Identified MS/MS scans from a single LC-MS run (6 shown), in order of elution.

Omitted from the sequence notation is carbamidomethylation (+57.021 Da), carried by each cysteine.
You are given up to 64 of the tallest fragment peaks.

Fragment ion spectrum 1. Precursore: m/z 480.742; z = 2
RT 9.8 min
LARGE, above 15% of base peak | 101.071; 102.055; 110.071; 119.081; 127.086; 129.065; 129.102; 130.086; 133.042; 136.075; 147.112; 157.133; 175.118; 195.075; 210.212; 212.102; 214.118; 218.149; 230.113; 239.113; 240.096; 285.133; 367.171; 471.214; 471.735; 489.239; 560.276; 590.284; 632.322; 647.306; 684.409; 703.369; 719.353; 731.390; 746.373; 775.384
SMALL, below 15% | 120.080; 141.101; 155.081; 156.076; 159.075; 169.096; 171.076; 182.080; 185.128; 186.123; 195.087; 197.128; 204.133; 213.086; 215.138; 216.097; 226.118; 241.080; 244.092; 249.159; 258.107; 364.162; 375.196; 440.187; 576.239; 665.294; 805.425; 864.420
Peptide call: QELTNAER
Confidence in the match: 0.99
Source protein: Dynein heavy chain 10, axonemal-like (LOC116304786, A0A6P8IU36); Stretches of unproven order: Q1-E2, A6-E7
Identified fragments: 101.071: a1, 102.055: imm(E), 175.118: y1, 230.113: a2, 240.096: b2-H2O, 241.080: b2-NH3, 258.107: b2, 375.196: y3, 471.735: precursor-H2O++, 489.239: y4, 590.284: y5, 703.369: y6

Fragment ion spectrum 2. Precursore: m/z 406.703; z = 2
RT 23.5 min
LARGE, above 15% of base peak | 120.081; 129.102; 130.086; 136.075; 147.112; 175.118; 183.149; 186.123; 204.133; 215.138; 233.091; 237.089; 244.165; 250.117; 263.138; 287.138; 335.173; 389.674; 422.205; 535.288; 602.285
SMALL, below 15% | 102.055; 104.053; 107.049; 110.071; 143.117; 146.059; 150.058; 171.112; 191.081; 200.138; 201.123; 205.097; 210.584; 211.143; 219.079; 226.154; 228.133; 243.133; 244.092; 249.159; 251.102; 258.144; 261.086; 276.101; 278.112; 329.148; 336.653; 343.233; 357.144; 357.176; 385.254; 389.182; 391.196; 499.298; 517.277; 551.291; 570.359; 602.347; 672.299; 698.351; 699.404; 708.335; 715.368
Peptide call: NYLSMGK
Confidence in the match: 0.99
Source protein: Metalloendopeptidase (LOC116303691, A0A6P8IRY5); Stretches of unproven order: none
Identified fragments: 104.053: imm(M), 129.102: y1-H2O, 130.086: y1-NH3, 136.075: imm(Y), 147.112: y1, 186.123: y2-H2O, 201.123: internal LS, 204.133: y2, 219.079: internal SM, 250.117: a2, 261.086: b2-NH3, 276.101: internal SMG, 278.112: b2, 335.173: y3, 389.182: internal LSMG, 391.196: b3, 422.205: y4, 517.277: y5-H2O, 535.288: y5, 698.351: y6

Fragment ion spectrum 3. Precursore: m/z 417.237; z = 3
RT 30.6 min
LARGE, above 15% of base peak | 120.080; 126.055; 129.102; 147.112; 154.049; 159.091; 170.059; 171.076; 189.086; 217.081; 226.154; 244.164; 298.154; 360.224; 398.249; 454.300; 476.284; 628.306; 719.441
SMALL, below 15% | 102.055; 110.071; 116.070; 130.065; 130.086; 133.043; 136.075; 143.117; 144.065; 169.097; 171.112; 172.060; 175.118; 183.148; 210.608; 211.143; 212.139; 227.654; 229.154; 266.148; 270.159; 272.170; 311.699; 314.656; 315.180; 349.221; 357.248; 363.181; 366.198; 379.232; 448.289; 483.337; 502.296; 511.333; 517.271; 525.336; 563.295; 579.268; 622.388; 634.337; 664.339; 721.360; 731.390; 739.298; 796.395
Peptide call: SEWKPPAPIPK
Confidence in the match: 0.99
Source protein: Radial spoke head protein 4 homolog A-like (LOC116306971, A0A6P8J0G5); Stretches of unproven order: S1-E2, W3-K4
Identified fragments: 102.055: imm(E), 129.102: y1-H2O, 130.086: y1-NH3, 147.112: y1, 159.091: imm(W), 169.097: internal PA, 183.148: internal PI-CO, 189.086: a2, 211.143: internal PI, 217.081: b2, 226.154: y2-H2O, 227.654: y4++, 244.164: y2, 266.148: internal PPA, 311.699: y6++, 314.656: b5++, 315.180: internal WK, 357.248: y3, 360.224: y7++, 363.181: b6++, 379.232: internal PAPI, 454.300: y4, 476.284: internal PPAPI, 525.336: y5, 622.388: y6, 628.306: b5, 719.441: y7, 796.395: b7

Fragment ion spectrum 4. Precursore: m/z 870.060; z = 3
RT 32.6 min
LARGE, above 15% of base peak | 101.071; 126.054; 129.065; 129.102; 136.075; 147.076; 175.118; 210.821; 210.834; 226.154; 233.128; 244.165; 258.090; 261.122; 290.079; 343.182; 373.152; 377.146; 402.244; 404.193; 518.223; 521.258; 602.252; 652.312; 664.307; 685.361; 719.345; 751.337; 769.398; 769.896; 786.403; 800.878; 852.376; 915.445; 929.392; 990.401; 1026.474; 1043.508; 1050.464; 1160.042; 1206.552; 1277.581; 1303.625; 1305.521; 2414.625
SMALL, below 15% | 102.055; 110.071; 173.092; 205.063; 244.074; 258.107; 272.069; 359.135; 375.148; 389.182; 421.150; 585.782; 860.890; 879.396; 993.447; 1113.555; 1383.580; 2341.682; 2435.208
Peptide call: M[Oxidation]GTAPQGSDGSSNVPYQETPADQVR
Confidence in the match: 0.90
Source protein: Far upstream element-binding protein 3-like isoform X1 (LOC116290080, A0A6P8H924); Stretches of unproven order: M1-G2, T3-A4, P5-Q6, G7-V14, P20-D22, Q23-V24
Identified fragments: 101.071: imm(Q), 102.055: imm(E), 136.075: imm(Y), 175.118: y1, 205.063: b2, 343.182: y6++, 359.135: b4-H2O, 377.146: b4, 402.244: y3, 518.223: internal PYQE, 602.252: b6, 652.312: y11++, 685.361: y6, 786.403: y7, 915.445: y8, 1026.474: y9-NH3, 1043.508: y9, 1206.552: y10, 1303.625: y11, 1305.521: b14

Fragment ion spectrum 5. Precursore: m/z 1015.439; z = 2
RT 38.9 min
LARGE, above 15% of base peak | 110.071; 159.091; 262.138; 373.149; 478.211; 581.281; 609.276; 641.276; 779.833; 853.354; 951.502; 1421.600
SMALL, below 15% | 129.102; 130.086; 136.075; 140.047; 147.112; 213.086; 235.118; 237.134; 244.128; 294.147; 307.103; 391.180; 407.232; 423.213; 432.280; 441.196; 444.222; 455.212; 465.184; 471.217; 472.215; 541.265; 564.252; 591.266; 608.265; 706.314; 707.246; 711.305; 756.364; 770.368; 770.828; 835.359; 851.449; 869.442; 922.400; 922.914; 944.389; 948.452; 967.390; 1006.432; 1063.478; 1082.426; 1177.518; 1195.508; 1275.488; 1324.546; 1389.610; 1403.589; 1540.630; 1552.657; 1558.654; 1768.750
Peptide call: GEWVHPEIDNPDYSEDK
Confidence in the match: 0.99
Source protein: Calreticulin (LOC116307343, A0A6P8J0L6); Stretches of unproven order: G1-E2, P11-D12
Identified fragments: 110.071: imm(H), 129.102: y1-H2O, 130.086: y1-NH3, 136.075: imm(Y), 147.112: y1, 159.091: imm(W), 213.086: internal PD, 235.118: internal HP, 237.134: internal VH, 244.128: y2-H2O, 262.138: y2, 373.149: b3, 391.180: y3, 423.213: internal WVH, 444.222: a4, 455.212: internal PEID, 472.215: b4, 478.211: y4, 581.281: a5, 591.266: b5-H2O, 609.276: b5, 641.276: y5, 707.246: internal PDYSED, 711.305: y12++, 770.828: y13-H2O++, 779.833: y13++, 835.359: b7, 853.354: y7, 922.400: y15++, 948.452: b8, 967.390: y8, 1006.432: precursor-H2O++, 1063.478: b9, 1082.426: y9, 1177.518: b10, 1195.508: y10, 1324.546: y11, 1389.610: b12, 1403.589: y12-H2O, 1421.600: y12, 1540.630: y13-H2O, 1552.657: b13, 1558.654: y13, 1768.750: b15

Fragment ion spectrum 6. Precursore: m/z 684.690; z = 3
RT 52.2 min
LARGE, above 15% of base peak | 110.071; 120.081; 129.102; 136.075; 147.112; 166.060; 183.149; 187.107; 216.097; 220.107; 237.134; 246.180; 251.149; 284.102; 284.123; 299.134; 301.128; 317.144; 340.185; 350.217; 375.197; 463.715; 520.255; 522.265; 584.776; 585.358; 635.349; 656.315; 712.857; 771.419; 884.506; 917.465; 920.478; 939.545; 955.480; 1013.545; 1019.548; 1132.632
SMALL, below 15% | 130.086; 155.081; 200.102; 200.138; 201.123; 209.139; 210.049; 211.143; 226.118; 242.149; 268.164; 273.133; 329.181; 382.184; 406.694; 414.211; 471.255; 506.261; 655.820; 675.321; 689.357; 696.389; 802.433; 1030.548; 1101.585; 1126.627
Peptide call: YHLNFHNIEIGEPIEVK
Confidence in the match: 0.99
Source protein: Proteasome subunit beta (LOC116299225, A0A6P8I584); Stretches of unproven order: Y1-H2, N4-F5, G11-E12, P13-E15
Identified fragments: 110.071: imm(H), 120.081: imm(F), 129.102: y1-H2O, 130.086: y1-NH3, 136.075: imm(Y), 147.112: y1, 246.180: y2, 273.133: a2, 284.123: internal GEP, 301.128: b2, 340.185: internal EPI, 406.694: b6++, 414.211: b3, 463.715: b7++, 520.255: b8++, 584.776: b9++, 585.358: y5, 675.321: b5, 696.389: y6-H2O, 771.419: y7, 884.506: y8, 1013.545: y9, 1126.627: y10

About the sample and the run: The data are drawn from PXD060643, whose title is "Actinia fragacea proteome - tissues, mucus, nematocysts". Species: Actinia fragacea. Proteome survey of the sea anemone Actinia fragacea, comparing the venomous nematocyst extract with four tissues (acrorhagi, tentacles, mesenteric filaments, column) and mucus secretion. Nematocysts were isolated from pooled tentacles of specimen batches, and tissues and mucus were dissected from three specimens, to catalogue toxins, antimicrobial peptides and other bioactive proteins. Sample details: extract: SDT buffer protein extract, trypsin digest. The protease used was trypsin. Mass spectrometer used: Q Exactive HF.